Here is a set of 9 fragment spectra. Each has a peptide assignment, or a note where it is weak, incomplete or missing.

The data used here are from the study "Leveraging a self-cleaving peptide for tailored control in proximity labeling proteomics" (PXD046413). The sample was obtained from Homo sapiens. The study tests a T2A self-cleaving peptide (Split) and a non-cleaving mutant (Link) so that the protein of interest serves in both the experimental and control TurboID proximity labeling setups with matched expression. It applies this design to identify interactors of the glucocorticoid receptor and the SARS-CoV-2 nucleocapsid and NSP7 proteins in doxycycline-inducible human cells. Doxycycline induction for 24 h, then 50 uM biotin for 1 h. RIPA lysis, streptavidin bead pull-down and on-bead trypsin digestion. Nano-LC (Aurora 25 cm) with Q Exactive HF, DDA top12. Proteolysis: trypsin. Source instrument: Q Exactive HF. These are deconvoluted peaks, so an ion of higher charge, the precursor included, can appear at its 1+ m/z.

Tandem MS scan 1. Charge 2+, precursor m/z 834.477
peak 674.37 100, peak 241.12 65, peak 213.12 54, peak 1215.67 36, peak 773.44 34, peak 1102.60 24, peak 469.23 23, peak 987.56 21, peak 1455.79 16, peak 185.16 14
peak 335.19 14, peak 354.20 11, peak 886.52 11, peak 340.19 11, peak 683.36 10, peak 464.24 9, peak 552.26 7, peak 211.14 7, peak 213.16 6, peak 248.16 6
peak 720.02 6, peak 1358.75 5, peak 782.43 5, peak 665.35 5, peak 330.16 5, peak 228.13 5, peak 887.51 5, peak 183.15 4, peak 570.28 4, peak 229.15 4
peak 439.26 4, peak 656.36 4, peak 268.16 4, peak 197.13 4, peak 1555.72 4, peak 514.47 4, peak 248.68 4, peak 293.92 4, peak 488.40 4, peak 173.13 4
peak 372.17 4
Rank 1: LVPE[+14.0157]LDTIVPLESTK (prob. 0.90)
Formula: C76H130N16O25
Assignments: 248.16 (y2+) | 335.19 (y3+) | 464.24 (y4+) | 674.37 (y6+) | 773.44 (y7+) | 886.52 (y8+) | 987.56 (y9+) | 1102.60 (y10+) | 1215.67 (y11+) | 1358.75 (y12+) | 1455.79 (y13+) | 213.16 (b2+) | 782.43 (b7+) | 656.36 (y6-H2O+) | 185.16 (a2+) | 183.15 (PL-CO internal) | 197.13 (VP internal) | 211.14 (PL internal) | 213.12 (PE[+14.0157]-CO internal) | 241.12 (PE[+14.0157] internal) | 330.16 (LDT internal) | 340.19 (VPE[+14.0157] internal) | 354.20 (PE[+14.0157]L internal) | 439.26 (VPLE internal) | 469.23 (PE[+14.0157]LD internal) | 683.36 (PE[+14.0157]LDTI internal)

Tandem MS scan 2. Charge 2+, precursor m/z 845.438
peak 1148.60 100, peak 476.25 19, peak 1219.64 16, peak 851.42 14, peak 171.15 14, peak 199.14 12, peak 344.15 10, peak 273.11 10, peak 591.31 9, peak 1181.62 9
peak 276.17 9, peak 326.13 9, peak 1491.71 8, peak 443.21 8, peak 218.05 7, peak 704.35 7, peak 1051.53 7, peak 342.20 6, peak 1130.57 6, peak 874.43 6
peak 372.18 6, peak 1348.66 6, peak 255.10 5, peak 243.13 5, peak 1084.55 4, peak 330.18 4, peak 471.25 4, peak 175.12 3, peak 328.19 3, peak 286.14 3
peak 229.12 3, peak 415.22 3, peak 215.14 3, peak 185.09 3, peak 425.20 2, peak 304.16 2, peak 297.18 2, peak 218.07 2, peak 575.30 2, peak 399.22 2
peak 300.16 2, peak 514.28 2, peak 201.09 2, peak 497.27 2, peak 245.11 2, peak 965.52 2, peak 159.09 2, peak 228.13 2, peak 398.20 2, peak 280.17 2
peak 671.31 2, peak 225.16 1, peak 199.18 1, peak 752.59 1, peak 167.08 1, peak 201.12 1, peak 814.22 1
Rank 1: VVE[+14.0157]EAPSIFLDAETR (prob. 0.85)
Formula: C75H120N18O26
Assignments: 175.12 (y1+) | 276.17 (y2+) | 476.25 (y4+) | 704.35 (y6+) | 851.42 (y7+) | 1051.53 (y9+) | 1148.60 (y10+) | 1219.64 (y11+) | 1348.66 (y12+) | 1491.71 (y13+) | 199.14 (b2+) | 342.20 (b3+) | 471.25 (b4+) | 1130.57 (y10-H2O+) | 171.15 (a2+) | 167.08 (PS-H2O internal) | 185.09 (PS internal) | 201.09 (EA internal) | 201.12 (SI internal) | 215.14 (VE[+14.0157]-CO internal) | 229.12 (LD internal) | 243.13 (VE[+14.0157] internal) | 245.11 (E[+14.0157]E-CO internal) | 255.10 (E[+14.0157]E-H2O internal) | 273.11 (E[+14.0157]E internal) | 300.16 (LDA internal) | 326.13 (E[+14.0157]EA-H2O internal) | 344.15 (E[+14.0157]EA internal)

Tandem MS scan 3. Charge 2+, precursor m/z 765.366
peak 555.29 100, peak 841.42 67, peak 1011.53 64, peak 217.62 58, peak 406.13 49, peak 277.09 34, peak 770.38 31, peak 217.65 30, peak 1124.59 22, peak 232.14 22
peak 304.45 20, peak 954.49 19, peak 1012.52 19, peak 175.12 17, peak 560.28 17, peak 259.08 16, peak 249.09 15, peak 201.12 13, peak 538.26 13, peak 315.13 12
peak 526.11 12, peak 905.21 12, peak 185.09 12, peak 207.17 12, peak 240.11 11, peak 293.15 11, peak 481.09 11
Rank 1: M[+15.9949]EELGLASQPPEGR (prob. 0.99)
Formula: C63H104N18O24S
Assignments: 175.12 (y1+) | 232.14 (y2+) | 555.29 (y5+) | 770.38 (y7+) | 841.42 (y8+) | 954.49 (y9+) | 1011.53 (y10+) | 1124.59 (y11+) | 277.09 (b2+) | 406.13 (b3+) | 538.26 (y5-NH3+) | 259.08 (b2-H2O+) | 249.09 (a2+)

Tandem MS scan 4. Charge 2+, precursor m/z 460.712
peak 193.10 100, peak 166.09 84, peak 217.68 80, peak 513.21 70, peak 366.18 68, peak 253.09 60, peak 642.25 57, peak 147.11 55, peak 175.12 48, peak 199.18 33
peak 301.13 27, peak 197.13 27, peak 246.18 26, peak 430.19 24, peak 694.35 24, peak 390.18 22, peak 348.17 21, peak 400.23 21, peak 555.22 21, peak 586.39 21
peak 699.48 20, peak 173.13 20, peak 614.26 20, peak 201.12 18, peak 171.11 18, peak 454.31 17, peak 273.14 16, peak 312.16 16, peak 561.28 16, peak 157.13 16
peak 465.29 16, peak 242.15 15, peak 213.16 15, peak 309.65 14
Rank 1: DHIM[+15.9949]EIF (prob. 0.99)
Formula: C41H61N9O13S
Cleavage: one end was not made by the enzyme
Assignments: 166.09 (y1+) | 253.09 (b2+) | 366.18 (b3+) | 513.21 (b4+) | 642.25 (b5+) | 348.17 (b3-H2O+) | 614.26 (a5+)

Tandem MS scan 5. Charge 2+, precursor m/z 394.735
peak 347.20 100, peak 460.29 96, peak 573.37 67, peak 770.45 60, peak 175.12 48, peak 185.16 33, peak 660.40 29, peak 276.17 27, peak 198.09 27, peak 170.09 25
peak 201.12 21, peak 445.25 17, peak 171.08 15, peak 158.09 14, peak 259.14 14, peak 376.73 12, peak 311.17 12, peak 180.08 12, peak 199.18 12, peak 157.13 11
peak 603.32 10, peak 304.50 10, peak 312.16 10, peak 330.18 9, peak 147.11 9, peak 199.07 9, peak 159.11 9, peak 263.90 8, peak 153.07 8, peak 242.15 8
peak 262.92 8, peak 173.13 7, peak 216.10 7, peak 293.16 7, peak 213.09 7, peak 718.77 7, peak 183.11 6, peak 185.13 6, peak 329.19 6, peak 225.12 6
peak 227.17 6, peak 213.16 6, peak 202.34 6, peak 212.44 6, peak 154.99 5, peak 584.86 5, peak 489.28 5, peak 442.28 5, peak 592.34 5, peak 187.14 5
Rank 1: QSLLATR (prob. 0.99)
Formula: C33H61N11O11
Cleavage: one end was not made by the enzyme
Assignments: 175.12 (y1+) | 276.17 (y2+) | 347.20 (y3+) | 460.29 (y4+) | 573.37 (y5+) | 660.40 (y6+) | 216.10 (b2+) | 158.09 (y1-NH3+) | 259.14 (y2-NH3+) | 329.19 (y3-H2O+) | 330.18 (y3-NH3+) | 442.28 (y4-H2O+) | 198.09 (b2-H2O+) | 199.07 (b2-NH3+) | 311.17 (b3-H2O+) | 312.16 (b3-NH3+) | 157.13 (LA-CO internal) | 173.13 (SL-CO internal) | 183.11 (SL-H2O internal) | 185.13 (LA internal) | 199.18 (LL-CO internal) | 201.12 (SL internal) | 227.17 (LL internal)

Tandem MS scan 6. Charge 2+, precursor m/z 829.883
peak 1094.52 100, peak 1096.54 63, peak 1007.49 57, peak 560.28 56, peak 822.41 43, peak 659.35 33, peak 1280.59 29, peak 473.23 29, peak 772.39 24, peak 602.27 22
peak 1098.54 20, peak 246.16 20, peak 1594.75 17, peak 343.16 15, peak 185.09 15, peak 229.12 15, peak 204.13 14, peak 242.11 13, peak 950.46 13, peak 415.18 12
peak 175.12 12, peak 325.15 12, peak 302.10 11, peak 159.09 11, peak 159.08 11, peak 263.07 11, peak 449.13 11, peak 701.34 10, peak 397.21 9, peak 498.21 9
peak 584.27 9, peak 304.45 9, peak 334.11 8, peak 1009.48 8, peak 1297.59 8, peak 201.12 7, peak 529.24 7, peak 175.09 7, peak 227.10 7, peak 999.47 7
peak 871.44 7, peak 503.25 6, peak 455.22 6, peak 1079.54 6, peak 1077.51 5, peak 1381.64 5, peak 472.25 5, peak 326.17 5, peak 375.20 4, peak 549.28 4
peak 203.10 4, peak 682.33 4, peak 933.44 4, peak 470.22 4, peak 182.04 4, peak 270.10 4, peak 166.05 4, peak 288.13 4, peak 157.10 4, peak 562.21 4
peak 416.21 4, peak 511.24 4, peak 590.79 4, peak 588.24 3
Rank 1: LDADM[+15.9949]PEVAVEGPN[+0.9840]GK (prob. 0.98)
Formula: C69H111N17O28S
Assignments: 204.13 (y2+) | 416.21 (y4+) | 473.23 (y5+) | 602.27 (y6+) | 701.34 (y7+) | 772.39 (y8+) | 871.44 (y9+) | 549.28 (y11++) | 229.12 (b2+) | 415.18 (b4+) | 562.21 (b5+) | 584.27 (y6-H2O+) | 1079.54 (y11-H2O+) | 201.12 (a2+)

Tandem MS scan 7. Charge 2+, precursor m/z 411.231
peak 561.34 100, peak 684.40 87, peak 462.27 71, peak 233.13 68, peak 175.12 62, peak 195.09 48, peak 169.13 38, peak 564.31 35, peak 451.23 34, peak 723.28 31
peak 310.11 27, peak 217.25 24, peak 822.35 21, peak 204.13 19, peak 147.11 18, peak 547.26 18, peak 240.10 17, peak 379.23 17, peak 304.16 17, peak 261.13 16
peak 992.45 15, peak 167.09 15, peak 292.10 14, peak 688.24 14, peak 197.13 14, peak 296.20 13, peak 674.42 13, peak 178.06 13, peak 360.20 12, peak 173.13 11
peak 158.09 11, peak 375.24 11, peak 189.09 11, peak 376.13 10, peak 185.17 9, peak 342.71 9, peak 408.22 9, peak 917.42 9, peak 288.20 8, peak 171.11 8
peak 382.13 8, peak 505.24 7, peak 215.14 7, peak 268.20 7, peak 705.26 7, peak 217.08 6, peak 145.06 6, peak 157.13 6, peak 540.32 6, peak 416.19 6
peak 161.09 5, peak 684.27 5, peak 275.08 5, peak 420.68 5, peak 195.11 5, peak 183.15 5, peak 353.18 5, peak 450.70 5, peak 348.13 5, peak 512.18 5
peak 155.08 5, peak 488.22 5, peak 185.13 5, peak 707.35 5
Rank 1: M[+15.9949]LVSSLR (prob. 0.99)
Formula: C34H64N10O11S
Cleavage: one end was not made by the enzyme
Assignments: 175.12 (y1+) | 288.20 (y2+) | 375.24 (y3+) | 462.27 (y4+) | 561.34 (y5+) | 674.42 (y6+) | 261.13 (b2+) | 360.20 (b3+) | 158.09 (y1-NH3+) | 197.13 (b2-CH4SO+) | 296.20 (b3-CH4SO+) | 233.13 (a2+) | 379.23 (precursor-CH4SO++)

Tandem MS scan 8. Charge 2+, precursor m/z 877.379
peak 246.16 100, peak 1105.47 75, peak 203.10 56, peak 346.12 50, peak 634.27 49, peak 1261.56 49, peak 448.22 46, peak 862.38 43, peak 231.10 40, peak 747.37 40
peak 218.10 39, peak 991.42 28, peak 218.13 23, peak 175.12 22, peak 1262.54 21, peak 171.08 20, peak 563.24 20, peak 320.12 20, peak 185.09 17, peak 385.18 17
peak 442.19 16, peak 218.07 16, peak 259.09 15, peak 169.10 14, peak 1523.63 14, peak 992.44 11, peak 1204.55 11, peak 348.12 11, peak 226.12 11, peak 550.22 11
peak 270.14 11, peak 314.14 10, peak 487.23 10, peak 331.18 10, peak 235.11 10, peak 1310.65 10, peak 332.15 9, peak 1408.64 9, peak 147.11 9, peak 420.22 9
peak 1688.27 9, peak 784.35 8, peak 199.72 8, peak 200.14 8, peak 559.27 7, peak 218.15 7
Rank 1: SE[+14.0157]DFGVNEDLADSDAR (prob. 0.85)
Formula: C71H108N20O32
Assignments: 175.12 (y1+) | 246.16 (y2+) | 448.22 (y4+) | 563.24 (y5+) | 634.27 (y6+) | 747.37 (y7+) | 862.38 (y8+) | 991.42 (y9+) | 1105.47 (y10+) | 1204.55 (y11+) | 1261.56 (y12+) | 1408.64 (y13+) | 1523.63 (y14+) | 231.10 (b2+) | 346.12 (b3+) | 550.22 (b5+) | 203.10 (a2+) | 259.09 (E[+14.0157]D internal) | 320.12 (DFG internal)

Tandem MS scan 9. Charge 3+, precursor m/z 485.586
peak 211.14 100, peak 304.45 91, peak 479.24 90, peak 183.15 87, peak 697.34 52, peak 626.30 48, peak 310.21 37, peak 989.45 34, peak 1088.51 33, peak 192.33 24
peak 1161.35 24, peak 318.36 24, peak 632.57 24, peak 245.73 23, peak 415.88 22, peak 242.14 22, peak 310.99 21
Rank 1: GVPLVYEAFNW[+3.9949]R (prob. 0.40)
Assignments: 479.24 (y3+) | 626.30 (y4+) | 697.34 (y5+) | 989.45 (y7+) | 1088.51 (y8+) | 310.21 (VPL internal)